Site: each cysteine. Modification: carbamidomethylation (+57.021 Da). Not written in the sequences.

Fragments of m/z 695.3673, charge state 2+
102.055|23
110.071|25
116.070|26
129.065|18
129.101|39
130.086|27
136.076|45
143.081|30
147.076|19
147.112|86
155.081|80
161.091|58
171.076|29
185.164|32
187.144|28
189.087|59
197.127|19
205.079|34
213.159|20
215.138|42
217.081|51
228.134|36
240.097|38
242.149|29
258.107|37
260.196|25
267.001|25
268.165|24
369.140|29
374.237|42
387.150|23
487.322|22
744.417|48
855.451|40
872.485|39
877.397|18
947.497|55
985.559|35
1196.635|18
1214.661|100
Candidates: {"TSSELQEQLNLK": "99%"}
PTMs: none; Mass error: +3.8 ppm; Bonds covered: 8 of 11; Measured neutral mass: 1388.720 Da; Order taken from the database: T1-S2, S3-E4, E7-Q8
Labelled peaks:
y1	147.112
y2	260.196
y3	374.237
y4	487.322
y6	744.417
y7	872.485
y8	985.559
b2	189.087
y1-H2O	129.101
y1-NH3	130.086
y7-NH3	855.451
b2-H2O	171.076
b3-H2O	258.107
b4-H2O	387.150
a2	161.091
imm E	102.055

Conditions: Protease used: trypsin. The instrument in this experiment was Q Exactive. Fragment peaks have been charge-reduced to 1+ wherever their charge could be determined.